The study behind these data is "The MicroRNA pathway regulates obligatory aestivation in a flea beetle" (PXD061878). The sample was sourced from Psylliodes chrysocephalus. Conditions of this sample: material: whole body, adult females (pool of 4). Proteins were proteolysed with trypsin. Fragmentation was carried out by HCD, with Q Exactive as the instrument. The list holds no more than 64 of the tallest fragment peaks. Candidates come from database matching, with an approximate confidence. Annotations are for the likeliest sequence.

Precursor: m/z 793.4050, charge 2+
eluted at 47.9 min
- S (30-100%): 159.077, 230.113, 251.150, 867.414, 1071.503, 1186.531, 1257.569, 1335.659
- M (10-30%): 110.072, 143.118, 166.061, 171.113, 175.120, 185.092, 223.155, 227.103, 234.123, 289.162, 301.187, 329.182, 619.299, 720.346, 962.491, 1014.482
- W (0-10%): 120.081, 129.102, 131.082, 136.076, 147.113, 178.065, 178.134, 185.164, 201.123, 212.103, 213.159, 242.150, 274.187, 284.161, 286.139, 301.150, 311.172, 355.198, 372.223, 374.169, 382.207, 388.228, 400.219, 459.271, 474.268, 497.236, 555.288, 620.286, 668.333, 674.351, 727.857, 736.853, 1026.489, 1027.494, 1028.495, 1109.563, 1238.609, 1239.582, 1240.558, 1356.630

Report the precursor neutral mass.
Applying (m/z − 1.00728) × 2 yields 1584.795 Da.

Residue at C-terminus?
R, arginine.

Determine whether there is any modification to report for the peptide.
Negative.

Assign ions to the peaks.
175.120 y1 +R, 274.187 y2 +V, 474.268 y4 +AE, 962.491 y8, 1109.563 y9 +F, 555.288 y9++, 1238.609 y10 +E, 1335.659 y11 +P, 668.333 y11++, 736.853 y12++ +H, 251.150 b2 +LH, 727.857 y12-H2O++, 223.155 a2, 374.169 int PEF, 110.072 H immonium, 120.081 F immonium, 136.076 Y immonium

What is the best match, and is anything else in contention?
{"LHPEFPYIDAEVR": "99%"}

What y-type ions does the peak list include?
y1, y2, y4, y8, y9, y10, y11 and y12.